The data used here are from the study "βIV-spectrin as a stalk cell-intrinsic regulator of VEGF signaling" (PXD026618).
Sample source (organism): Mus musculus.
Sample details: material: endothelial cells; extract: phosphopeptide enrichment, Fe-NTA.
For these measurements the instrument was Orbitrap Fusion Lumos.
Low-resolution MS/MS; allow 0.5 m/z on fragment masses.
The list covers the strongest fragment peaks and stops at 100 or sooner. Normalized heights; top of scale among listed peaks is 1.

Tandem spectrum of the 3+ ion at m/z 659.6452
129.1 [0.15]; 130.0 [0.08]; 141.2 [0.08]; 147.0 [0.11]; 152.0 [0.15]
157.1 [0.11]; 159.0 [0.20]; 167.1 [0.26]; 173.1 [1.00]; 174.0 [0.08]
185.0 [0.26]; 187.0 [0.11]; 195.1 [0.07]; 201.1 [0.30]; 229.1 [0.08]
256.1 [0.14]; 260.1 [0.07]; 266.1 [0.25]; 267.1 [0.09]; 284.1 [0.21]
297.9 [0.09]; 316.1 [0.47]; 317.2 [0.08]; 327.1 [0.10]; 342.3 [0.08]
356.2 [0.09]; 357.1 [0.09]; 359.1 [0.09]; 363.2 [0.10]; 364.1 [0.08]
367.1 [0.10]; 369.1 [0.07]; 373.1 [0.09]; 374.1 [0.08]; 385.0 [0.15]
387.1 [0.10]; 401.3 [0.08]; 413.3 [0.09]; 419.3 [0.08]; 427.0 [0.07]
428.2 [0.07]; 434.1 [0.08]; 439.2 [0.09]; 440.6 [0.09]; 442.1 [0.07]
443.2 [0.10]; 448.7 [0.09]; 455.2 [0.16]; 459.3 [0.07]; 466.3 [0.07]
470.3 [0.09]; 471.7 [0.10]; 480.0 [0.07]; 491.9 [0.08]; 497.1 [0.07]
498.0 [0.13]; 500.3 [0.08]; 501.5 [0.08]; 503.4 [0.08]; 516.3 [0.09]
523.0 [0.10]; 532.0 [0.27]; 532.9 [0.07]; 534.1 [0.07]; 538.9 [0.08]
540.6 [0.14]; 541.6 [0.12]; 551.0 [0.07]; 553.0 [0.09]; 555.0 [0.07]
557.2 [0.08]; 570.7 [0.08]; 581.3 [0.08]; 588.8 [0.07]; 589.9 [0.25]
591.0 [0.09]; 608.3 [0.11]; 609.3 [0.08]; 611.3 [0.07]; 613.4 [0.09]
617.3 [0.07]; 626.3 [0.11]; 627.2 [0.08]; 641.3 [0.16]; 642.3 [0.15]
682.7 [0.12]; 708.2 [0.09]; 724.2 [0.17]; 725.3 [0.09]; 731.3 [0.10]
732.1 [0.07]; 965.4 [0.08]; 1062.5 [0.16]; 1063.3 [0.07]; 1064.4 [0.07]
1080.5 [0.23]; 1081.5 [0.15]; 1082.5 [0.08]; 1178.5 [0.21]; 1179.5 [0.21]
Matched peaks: y1 +K 147.0, y3 +PE 373.1, y3^2 187.0, y6 +PSS(+79.97) 724.2, y9^2 +AAK 498.0, y11 +PS 1178.5, y11^2 589.9, y14^2 +PSV 731.3, b2 +SL 201.1, b3 +D 316.1, b4 +A 387.1, b5 +E 516.3, b6 +P 613.4, y1-18 129.1, y3-17 356.2, y4-98 442.1, y6-98 626.3, y10-17 1064.4, y11-98 1080.5, b4-18 369.1, b10-18 965.4, a2 173.1, a4 359.1, b9^2 or y9-98^2 448.7, y6 isotope 725.3
Sequence: SLDAEPSVPSAAKPSS(+79.97)PEK (60%); alternatively SLDAEPSVPSAAKPS(+79.97)SPEK (35%)
Positional isomers that this scan does not fully resolve.
Organism: Mus musculus
Measured neutral mass: 1975.914 Da